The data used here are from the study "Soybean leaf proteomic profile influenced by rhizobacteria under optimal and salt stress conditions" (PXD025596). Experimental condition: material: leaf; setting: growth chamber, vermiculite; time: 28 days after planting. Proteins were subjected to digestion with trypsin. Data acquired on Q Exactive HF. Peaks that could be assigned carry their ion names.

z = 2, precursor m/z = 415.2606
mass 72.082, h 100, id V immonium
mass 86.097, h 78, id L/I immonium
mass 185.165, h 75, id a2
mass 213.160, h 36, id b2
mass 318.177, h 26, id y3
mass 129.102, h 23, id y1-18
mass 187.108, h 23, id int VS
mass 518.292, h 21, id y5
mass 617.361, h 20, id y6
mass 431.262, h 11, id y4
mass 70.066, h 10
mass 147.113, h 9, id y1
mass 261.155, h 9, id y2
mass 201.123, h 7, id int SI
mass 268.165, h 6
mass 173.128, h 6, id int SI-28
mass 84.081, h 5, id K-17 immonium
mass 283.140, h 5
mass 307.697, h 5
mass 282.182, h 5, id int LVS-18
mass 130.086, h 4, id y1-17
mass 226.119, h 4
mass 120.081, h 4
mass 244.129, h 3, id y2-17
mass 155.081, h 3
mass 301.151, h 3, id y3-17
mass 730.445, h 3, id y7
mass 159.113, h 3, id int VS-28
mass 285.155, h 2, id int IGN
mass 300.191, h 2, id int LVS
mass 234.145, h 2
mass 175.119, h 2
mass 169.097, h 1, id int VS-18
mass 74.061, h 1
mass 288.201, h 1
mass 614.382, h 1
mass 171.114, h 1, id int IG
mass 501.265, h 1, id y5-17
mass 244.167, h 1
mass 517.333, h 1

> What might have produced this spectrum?
VLVSIGNK (confidence 0.99)

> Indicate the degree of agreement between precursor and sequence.
Calculation gives m/z 415.2607, hence an error of -0.3 ppm.

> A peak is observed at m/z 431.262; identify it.
m/z 431.262 represents y4, namely the last 4 residues (IGNK), charge 1+.